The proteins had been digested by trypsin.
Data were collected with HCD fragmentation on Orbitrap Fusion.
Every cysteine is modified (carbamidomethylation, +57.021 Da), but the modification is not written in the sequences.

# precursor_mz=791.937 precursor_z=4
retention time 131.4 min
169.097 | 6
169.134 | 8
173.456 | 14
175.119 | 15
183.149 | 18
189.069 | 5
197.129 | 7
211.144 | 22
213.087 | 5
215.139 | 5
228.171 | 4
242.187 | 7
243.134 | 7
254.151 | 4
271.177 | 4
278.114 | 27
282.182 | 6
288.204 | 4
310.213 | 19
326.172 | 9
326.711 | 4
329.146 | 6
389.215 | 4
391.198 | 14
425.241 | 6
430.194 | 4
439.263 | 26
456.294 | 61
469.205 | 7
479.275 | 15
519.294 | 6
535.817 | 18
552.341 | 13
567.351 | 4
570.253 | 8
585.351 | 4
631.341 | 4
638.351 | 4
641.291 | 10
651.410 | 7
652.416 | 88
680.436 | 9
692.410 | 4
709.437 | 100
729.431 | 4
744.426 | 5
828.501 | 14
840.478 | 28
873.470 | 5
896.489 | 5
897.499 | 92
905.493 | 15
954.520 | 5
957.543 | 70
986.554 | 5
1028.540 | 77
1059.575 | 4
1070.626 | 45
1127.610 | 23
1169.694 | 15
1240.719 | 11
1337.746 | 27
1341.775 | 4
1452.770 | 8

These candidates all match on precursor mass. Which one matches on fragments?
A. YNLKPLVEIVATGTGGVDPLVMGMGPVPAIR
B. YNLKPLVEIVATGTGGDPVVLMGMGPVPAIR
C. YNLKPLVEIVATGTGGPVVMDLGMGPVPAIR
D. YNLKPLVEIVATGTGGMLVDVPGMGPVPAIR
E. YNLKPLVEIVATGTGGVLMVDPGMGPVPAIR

A, namely YNLKPLVEIVATGTGGVDPLVMGMGPVPAIR. Matches among the b and y ions: 24 for A, 22 for B, 22 for C, 21 for D and 22 for E.

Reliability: 99%
Assigned peaks: 175.119 y1+; 288.204 y2+; 456.294 y4+; 652.416 y6+; 326.711 y6++; 709.437 y7+; 840.478 y8+; 897.499 y9+; 1028.540 y10+; 1127.610 y11+; 1337.746 y13+; 1452.770 y14+; 278.114 b2+; 391.198 b3+; 519.294 b4+; 729.431 b6+; 828.501 b7+; 957.543 b8+; 479.275 b8++; 1070.626 b9+; 535.817 b9++; 1169.694 b10+; 585.351 b10++; 1341.775 b12+; 271.177 y2-NH3+; 439.263 y4-NH3+; 692.410 y7-NH3+; 905.493 b18-H2O++; 954.520 b19-NH3++; 169.097 int. PA; 169.134 int. PV-CO; 183.149 int. PL-CO; 189.069 int. MG; 197.129 int. PV; 211.144 int. PL; 213.087 int. DP; 215.139 int. EI-CO; 242.187 int. LK; 243.134 int. EI; 254.151 int. GPV; 282.182 int. PAI; 310.213 int. PLV; 326.172 int. DPL; 329.146 int. GGVD; 425.241 int. VDPL; 552.341 int. PLVEI; 651.410 int. PLVEIV
Likely also present: LLEIKGEEFVTELELEIAGNK/3 at m/z 792.10, with 389.215 y4+; 631.341 y6+; 744.426 y7+; 873.470 y8+; 986.554 y9+; 1059.575 b9+